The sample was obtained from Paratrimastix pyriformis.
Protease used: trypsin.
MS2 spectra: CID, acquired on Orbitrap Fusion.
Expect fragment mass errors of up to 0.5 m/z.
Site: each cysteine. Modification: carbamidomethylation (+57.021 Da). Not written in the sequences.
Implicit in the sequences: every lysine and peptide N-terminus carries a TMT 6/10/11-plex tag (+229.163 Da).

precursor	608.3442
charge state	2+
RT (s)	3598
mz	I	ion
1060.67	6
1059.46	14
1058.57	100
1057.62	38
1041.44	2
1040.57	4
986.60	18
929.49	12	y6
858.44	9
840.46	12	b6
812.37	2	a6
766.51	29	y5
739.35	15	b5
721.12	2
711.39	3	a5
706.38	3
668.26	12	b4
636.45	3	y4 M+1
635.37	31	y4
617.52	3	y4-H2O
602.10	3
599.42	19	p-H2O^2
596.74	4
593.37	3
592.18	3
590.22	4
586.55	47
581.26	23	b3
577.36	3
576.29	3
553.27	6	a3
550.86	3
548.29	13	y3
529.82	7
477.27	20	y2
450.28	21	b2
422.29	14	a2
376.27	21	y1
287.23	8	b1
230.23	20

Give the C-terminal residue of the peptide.
Lysine (K).

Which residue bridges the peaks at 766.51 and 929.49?
The peaks are 162.98 apart, matching tyrosine (Y) with residue mass 163.06.

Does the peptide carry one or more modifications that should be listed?
No reportable modification.

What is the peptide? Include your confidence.
GYMSATK (near certain)